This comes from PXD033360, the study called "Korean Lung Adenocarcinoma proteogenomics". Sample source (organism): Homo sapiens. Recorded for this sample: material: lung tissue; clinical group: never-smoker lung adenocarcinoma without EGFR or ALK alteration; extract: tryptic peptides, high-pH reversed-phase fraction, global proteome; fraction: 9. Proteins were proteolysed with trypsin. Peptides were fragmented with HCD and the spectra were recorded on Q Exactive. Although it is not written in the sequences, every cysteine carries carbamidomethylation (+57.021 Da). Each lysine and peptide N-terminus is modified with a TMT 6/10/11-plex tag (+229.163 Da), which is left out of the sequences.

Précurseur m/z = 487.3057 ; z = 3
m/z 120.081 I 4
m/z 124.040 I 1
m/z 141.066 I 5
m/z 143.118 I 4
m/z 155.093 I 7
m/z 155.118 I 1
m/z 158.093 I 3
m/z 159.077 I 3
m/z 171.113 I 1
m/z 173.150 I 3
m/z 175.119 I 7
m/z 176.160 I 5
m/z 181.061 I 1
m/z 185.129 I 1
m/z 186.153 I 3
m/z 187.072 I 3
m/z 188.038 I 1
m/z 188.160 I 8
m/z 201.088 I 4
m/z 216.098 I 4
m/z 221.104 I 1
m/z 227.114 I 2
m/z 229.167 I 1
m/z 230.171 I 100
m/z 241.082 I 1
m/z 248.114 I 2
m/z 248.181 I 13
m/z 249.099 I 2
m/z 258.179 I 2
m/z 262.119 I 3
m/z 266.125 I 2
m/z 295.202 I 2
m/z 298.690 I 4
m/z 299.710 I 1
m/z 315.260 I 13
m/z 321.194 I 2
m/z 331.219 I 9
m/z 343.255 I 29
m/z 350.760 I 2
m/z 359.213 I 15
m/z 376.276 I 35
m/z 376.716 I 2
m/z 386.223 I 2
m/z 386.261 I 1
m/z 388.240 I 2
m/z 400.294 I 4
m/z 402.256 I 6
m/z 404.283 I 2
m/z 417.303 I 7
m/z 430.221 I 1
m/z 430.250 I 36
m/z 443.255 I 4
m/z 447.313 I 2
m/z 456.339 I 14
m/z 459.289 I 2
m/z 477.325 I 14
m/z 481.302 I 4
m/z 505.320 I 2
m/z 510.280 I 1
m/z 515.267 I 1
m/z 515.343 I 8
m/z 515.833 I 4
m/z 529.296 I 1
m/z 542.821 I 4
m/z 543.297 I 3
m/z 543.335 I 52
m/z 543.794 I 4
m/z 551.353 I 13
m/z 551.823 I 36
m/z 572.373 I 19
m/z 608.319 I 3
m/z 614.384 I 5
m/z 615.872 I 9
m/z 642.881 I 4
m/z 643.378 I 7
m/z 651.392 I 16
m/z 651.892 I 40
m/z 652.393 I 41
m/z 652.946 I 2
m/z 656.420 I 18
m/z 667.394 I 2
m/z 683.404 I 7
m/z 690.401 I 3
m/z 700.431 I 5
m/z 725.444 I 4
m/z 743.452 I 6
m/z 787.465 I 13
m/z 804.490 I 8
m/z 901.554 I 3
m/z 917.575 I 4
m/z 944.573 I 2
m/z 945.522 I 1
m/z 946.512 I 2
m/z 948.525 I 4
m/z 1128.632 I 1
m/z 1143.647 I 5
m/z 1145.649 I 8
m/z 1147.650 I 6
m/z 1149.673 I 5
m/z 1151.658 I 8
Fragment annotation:
whole tag	230.171
y2-NH3++	258.179
y3++	295.202
a1	331.219
b1	359.213
y1	376.276
a2	402.256
b2	430.250
y6++	459.289
parent-H2O+++	481.302
a3	515.343
y7++	515.833
b8++	542.821
b3	543.335
y8++	551.353
y3-NH3	572.373
b4	656.420
y4-NH3	700.431
b5-H2O	725.444
b5	743.452
y5-NH3	787.465
y5	804.490
y6	917.575
Peptide matches: {"EALISQGRK": "99%"}
Modified residues: only the fixed ones
Mass error: +2.0 ppm
Bonds covered: 7 of 8
Taxon: Homo sapiens
Stretches of unproven order: G7-R8